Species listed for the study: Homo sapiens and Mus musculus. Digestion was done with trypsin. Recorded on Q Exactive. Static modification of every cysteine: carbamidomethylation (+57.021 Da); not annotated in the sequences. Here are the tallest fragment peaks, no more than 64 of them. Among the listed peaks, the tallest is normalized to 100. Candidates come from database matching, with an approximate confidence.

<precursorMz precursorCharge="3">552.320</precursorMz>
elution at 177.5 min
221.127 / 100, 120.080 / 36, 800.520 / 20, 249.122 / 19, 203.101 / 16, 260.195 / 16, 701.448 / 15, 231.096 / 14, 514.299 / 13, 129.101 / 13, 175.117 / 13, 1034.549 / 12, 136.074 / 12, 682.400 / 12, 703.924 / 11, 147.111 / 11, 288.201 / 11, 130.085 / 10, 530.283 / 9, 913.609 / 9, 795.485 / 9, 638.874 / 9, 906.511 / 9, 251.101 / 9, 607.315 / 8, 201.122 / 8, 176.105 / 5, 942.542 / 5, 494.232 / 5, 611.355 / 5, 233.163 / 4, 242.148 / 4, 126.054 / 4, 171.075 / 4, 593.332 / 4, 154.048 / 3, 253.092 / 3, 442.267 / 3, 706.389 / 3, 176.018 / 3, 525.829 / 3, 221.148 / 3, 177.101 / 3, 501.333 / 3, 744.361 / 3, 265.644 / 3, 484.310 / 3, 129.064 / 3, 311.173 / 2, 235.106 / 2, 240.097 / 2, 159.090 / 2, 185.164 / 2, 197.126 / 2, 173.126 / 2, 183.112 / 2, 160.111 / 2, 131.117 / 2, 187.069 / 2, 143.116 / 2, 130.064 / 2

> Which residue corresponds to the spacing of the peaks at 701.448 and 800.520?
The gap is 99.072, which matches valine (V), residue mass 99.068.

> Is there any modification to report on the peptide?
No, none.

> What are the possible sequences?
TFIQDHLVSLQILK - 0.99

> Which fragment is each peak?
mz,ion
147.111,y1
260.195,y2
501.333,y4
701.448,y6
800.520,y7
913.609,y8
525.829,y9^2+
703.924,y12^2+
249.122,b2
129.101,y1-H2O
130.085,y1-NH3
484.310,y4-NH3
638.874,y11-NH3^2+
221.127,a2
173.126,internal-SL-CO
183.112,internal-SL-H2O
201.122,internal-SL
242.148,internal-IQ
253.092,internal-DH
442.267,internal-SLQI
494.232,internal-IQDH
120.080,imm F

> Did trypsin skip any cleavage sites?
None were missed.

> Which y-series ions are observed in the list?
y1, y2, y4, y6, y7, y8, y9 and y12.

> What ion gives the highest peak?
Ion: a2. m/z: 221.127. Corresponds to the first 2 residues (TF), charge 1+, minus CO.

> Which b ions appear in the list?
b2.